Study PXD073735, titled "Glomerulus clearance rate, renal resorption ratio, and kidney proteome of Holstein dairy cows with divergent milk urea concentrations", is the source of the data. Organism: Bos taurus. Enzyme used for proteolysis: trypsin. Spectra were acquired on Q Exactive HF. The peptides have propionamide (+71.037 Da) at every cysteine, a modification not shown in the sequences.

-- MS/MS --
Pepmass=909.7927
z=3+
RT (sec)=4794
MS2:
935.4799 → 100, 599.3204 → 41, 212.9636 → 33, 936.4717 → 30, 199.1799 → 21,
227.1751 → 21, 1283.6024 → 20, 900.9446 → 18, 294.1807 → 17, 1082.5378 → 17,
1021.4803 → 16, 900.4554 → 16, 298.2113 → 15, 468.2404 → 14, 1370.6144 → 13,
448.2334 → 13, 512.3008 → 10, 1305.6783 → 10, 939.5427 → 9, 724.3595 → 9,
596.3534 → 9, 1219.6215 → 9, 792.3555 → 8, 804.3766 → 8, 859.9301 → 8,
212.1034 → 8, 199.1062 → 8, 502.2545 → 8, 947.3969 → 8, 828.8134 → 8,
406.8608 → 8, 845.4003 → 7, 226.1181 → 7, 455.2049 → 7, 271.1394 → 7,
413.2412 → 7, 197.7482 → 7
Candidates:
1) LIAVDISQVETTSSSNFPNYIAAMR, 0.90
Chemical formula: C119H191N31O40S | Error: -0.8 ppm | Backbone bonds with an ion: 8 of 24 | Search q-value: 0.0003
Peaks accounted for: 935.4799 y8, 199.1799 a2, 227.1751 b2, 1283.6024 y11, 1082.5378 y9, 298.2113 b3, 468.2404 y8++, 448.2334 y4, 512.3008 b5, 939.5427 b9, 212.1034 PN internal